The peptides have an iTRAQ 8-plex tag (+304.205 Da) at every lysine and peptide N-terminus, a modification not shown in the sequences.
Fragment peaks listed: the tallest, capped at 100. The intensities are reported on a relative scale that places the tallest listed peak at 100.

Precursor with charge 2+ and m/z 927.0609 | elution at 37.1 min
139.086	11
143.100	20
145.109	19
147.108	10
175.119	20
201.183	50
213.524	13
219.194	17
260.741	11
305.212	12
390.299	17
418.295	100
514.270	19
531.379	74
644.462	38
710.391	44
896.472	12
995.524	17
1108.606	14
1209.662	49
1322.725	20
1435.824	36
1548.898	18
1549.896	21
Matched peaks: 175.119 y1 | 305.212 tag ion | 390.299 a1 | 418.295 b1 | 514.270 y5 | 531.379 b2 | 644.462 b3 | 710.391 y7 | 995.524 y10 | 1108.606 y11 | 1209.662 y12 | 1435.824 y14
Peptide call: LLITIVGEPVPGANR (0.99)
Mods: only the fixed ones | Theoretical neutral mass: 1852.1089 Da | Precursor error: -0.9 ppm | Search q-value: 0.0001 | Taxon: Acanthochromis polyacanthus | Precursor neutral mass: 1852.107 Da | Order not fixed by the main ion series: V6-E8, P9-V10, P11-N14

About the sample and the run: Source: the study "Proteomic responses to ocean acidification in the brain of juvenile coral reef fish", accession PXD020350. The sample material stems from Acanthochromis polyacanthus. Protease: trypsin. Tandem mass spectra were obtained on Q Exactive HF.